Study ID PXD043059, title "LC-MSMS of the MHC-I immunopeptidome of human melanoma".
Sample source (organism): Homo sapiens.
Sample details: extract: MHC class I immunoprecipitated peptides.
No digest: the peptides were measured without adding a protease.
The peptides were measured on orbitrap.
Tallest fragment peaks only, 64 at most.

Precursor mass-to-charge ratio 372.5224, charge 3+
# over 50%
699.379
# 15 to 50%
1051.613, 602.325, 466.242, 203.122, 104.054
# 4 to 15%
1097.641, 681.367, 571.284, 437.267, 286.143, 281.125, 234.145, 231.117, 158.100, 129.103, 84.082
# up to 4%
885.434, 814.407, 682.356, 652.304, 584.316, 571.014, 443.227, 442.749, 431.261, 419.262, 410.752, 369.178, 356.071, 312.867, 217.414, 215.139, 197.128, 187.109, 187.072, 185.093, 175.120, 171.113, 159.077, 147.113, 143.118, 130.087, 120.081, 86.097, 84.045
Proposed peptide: MVADPPRDSK, probability 0.99
Modified residues: none
Molecular formula: C46H78N14O16S
Precursor mass error: +1.1 ppm
Matched intensity: 74%
Bonds covered: 6 of 9
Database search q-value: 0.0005
From protein: Neutral amino acid transporter B(0) (SLC1A5, Q15758)
Protein positions: 1-10
Organism: Homo sapiens
Observed mass: 1114.545 Da
Order not fixed by the main ion series: M1-V2, P6-D8
Peaks accounted for: 147.113 = y1; 234.145 = y2; 602.325 = y5; 699.379 = y6; 814.407 = y7; 885.434 = y8; 443.227 = y8^2; 231.117 = b2; 129.103 = y1-H2O; 130.087 = y1-NH3; 584.316 = y5-H2O; 681.367 = y6-H2O; 682.356 = y6-NH3; 203.122 = a2; 143.118 = int(VA-CO); 159.077 = int(AD-CO); 171.113 = int(VA); 187.072 = int(AD); 286.143 = int(VAD); 466.242 = int(DPPR); 84.082 = immonium K-NH3; 104.054 = immonium M